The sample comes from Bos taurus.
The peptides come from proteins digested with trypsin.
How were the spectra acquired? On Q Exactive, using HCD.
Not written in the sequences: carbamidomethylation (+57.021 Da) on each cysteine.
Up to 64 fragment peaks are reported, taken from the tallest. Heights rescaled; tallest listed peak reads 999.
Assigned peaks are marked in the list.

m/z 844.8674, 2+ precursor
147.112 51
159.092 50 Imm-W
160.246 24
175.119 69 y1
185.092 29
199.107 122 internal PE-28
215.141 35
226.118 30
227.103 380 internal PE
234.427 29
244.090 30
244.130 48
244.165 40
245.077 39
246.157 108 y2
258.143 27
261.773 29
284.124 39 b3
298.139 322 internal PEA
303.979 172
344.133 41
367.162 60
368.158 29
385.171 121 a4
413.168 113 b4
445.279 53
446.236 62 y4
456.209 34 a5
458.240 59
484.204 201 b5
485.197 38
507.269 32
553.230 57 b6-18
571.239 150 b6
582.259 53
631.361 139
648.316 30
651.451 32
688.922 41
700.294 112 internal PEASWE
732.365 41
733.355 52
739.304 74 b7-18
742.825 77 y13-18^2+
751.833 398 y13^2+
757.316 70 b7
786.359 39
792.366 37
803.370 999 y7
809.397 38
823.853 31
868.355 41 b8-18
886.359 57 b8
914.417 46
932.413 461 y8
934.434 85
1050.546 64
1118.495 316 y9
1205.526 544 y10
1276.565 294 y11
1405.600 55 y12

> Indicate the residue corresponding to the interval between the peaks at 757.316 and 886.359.
Measured gap 129.043 versus residue mass 129.043: a match to glutamate (E).

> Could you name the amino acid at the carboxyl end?
The residue is arginine (R).

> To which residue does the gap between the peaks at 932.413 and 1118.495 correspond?
The spacing comes out at 186.082. That corresponds to tryptophan (W), residue mass 186.079.

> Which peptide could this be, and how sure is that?
ADPEASWEPMEAEAR
Assignment confidence: high

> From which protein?
SUMO-activating enzyme subunit 2 (UBA2, A4FV12), residues 211 to 225.

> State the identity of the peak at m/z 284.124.
That's b3 at m/z 284.124, in other words the first 3 residues (ADP), charge 1+.